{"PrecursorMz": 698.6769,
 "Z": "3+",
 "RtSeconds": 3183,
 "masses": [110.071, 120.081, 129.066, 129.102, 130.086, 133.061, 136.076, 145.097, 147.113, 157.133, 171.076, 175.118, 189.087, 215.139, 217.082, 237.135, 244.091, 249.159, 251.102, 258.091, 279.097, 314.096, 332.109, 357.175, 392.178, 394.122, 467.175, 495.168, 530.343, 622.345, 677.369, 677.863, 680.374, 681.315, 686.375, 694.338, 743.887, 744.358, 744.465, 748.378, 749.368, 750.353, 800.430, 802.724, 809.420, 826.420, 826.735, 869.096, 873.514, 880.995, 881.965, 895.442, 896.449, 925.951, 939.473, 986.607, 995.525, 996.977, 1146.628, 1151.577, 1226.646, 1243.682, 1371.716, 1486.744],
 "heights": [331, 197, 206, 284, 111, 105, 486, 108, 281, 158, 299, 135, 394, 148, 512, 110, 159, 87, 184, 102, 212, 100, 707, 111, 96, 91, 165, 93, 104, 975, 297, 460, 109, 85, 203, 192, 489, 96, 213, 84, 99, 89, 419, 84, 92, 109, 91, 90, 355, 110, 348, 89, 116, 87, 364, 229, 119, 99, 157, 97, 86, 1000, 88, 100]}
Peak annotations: y1-H2O at 129.102 | y1-NH3 at 130.086 | imm. Y at 136.076 | y1 at 147.113 | a2 at 189.087 | int TI at 215.139 | b2 at 217.082 | int DQ at 244.091 | int DY-CO at 251.102 | int PC(+57.02) at 258.091 | int DY at 279.097 | b3-H2O at 314.096 | b3 at 332.109 | int LDQ at 357.175 | int DDY at 394.122 | a4 at 467.175 | b4 at 495.168 | y4 at 530.343 | y10²⁺ at 622.345 | y11-H2O²⁺ at 677.369 | y11-NH3²⁺ at 677.863 | y11²⁺ at 686.375 | y12²⁺ at 743.887 | y6 at 744.465 | y13²⁺ at 800.430 | y7 at 873.514 | y14²⁺ at 881.965 | y15²⁺ at 939.473 | y8 at 986.607 | y16²⁺ at 996.977 | y9 at 1146.628 | y10-NH3 at 1226.646 | y10 at 1243.682
Call: TDDYLDQPC(+57.02)LETINRIK [0.99]
Modified residues: carbamidomethylation on C9 | Formula: C89H144N24O32S | Theoretical neutral mass: 2093.0099 Da | Mass error: -0.5 ppm | Intensity explained: 72% | Backbone bonds with an ion: 13 of 16 | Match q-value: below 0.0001 | From protein: Rab GDP dissociation inhibitor alpha (Gdi1, P50396) | Organism: Mus musculus | Precursor neutral mass: 2093.009 Da | Residues the ladder does not order: T12-I13, N14-I16

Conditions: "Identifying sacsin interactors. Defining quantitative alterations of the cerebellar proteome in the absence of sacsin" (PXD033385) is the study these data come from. The study covers Homo sapiens and Mus musculus. Experimental condition: strain: C57BL/6; material: cerebellum; genotype: Sacs knockout; extract: whole tissue lysate (8 M urea); method: Orbitrap Exploris 480. Enzyme: trypsin. The fragmentation method was HCD.